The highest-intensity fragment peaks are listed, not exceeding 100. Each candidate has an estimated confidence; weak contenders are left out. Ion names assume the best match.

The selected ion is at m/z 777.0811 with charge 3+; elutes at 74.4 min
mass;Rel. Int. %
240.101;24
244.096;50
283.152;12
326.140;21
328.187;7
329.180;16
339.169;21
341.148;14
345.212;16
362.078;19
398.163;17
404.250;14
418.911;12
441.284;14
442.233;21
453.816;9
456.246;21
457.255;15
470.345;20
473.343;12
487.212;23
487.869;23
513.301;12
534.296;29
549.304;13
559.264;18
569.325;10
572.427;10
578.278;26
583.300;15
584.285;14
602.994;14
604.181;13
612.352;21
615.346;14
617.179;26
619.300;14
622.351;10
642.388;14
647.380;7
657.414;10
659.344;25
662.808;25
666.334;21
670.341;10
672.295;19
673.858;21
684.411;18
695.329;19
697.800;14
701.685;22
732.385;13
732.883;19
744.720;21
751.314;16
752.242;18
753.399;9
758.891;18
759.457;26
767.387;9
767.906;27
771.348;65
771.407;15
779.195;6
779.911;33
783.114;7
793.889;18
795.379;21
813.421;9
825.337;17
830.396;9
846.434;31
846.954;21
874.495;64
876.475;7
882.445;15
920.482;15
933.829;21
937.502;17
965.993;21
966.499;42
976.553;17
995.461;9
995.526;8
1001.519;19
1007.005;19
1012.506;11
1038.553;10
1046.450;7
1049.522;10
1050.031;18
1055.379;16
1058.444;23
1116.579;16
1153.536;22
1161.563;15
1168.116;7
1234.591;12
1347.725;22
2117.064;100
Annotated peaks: b3 328.187, y3 404.250, b5 456.246, b6 569.325, b7-18 622.351, y11^2+ 673.858, y6 759.457, parent-17^3+ 771.407, y7 874.495, y16^2+ 937.502, y17^2+ 965.993, y17^2+ iso1 966.499, y18^2+ 1001.519, y19-18^2+ 1050.031, y19 2117.064
Match: VLN(+0.98)AGLAEVDPDLFDIIEKEK
Match probability: 0.85
Modifications: deamidation on N3 | Molecular formula: C105H169N23O36 | Theoretical neutral mass: 2328.2101 Da | Error: +4.9 ppm | Bond coverage: 9 of 20 | Protein: Serine hydroxymethyltransferase (shmt, Q8W4V3) | Residues: 56-76 | Observed mass: 2328.221 Da | Residues whose order the peaks leave open: V1-L2, A7-D10, P11-F14, I16-E18, K19-K21

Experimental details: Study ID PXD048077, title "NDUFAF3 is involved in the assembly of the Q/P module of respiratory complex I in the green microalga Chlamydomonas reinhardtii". The biological source of the sample is Chlamydomonas reinhardtii. The sample: material: purified mitochondria; extract: immunoprecipitation eluate. Protease for the digest: trypsin. Data acquired on Q Exactive.